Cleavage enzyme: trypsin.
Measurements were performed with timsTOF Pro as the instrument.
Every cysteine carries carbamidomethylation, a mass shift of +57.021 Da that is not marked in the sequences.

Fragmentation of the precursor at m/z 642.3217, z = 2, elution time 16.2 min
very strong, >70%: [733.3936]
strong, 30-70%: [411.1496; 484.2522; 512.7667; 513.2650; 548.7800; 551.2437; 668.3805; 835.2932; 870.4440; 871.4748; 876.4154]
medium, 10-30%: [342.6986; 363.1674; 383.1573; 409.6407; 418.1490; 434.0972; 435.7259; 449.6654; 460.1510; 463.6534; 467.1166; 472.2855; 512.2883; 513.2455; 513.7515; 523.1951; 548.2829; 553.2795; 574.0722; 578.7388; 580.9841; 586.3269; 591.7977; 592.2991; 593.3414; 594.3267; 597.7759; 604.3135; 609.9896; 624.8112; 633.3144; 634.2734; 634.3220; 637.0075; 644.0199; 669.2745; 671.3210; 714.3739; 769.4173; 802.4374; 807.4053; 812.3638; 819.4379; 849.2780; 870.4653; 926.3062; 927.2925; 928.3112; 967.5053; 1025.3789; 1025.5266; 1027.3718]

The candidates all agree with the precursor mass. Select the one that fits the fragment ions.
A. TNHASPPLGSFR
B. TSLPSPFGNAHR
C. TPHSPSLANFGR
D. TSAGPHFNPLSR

D
b and y ions matched in the spectrum: 1 for A, 2 for B, 1 for C and 10 for D.

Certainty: 99%
Fragment matches: 733.3936 [y6], 484.2522 [y8++], 513.2650 [y9++ iso1], 512.7667 [y9++], 870.4440 [y7], 548.2829 [y10++], 967.5053 [y8], 586.3269 [y5], 435.7259 [y7++], 592.2991 [y11++ iso1], 633.3144 [prec-H2O++], 591.7977 [y11++], 472.2855 [y4], 812.3638 [b8]